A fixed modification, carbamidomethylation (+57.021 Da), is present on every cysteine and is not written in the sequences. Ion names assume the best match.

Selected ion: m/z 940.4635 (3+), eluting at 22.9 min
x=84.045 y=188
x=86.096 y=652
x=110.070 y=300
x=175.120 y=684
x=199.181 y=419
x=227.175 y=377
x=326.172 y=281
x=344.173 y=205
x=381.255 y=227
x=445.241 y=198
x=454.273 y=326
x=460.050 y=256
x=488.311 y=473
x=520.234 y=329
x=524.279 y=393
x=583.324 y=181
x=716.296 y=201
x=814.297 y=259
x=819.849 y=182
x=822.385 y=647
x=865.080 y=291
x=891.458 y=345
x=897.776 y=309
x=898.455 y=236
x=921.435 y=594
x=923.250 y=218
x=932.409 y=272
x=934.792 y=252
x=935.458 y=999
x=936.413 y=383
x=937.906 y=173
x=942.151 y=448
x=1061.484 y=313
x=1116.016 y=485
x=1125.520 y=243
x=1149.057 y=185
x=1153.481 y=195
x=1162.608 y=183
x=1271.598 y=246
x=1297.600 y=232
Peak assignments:
175.120,y1 +R
524.279,y4 +VSY
716.296,y11^2+
936.413,y15^2+
1061.484,y17^2+ +HI
1125.520,y18^2+ +Q
227.175,b2 +II
891.458,b15^2+
199.181,a2
934.792,p-NH3^3+
84.045,imm(E-H2O)
86.096,imm(L/I)
110.070,imm(H)
Possible peptides: {"IIETLQHIVLNNQQDFHDDVSYR + a sodium ion in place of a proton (+21.982 Da) (site open)": "uncertain"}
Observed mass: 2818.369 Da

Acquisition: The proteins were cleaved with trypsin. The technique used to fragment the peptides was CID.